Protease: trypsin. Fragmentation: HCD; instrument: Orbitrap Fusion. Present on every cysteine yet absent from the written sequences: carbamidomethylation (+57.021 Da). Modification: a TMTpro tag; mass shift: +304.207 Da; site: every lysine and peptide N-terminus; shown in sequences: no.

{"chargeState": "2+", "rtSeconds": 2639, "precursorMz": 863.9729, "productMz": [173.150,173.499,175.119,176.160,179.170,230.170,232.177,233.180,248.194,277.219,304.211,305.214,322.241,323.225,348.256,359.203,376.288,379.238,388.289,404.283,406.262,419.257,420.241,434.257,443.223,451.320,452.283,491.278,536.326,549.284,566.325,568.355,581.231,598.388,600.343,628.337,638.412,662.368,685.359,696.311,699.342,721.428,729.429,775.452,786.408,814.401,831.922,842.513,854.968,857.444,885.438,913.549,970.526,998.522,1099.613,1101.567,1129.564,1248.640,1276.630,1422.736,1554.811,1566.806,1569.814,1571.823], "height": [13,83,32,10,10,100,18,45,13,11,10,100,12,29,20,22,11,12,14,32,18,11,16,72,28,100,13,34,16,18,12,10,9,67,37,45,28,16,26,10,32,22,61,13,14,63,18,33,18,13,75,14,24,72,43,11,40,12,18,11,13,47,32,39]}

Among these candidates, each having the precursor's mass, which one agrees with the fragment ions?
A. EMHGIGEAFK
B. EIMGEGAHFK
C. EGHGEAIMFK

C = EGHGEAIMFK. Series b and y, matched ions: 5 for A, 5 for B and 16 for C.

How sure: high
What each peak is: 305.214 is intact tag | 406.262 is a1 | 434.257 is b1 | 443.223 is b6(2+) | 451.320 is y1 | 491.278 is b2 | 598.388 is y2 | 600.343 is a3 | 628.337 is b3 | 685.359 is b4 | 729.429 is y3 | 786.408 is a5 | 814.401 is b5 | 842.513 is y4 | 854.968 is prec-H2O(2+) | 857.444 is a6 | 885.438 is b6 | 913.549 is y5 | 970.526 is a7 | 998.522 is b7 | 1099.613 is y7 | 1101.567 is a8 | 1129.564 is b8 | 1248.640 is a9 | 1276.630 is b9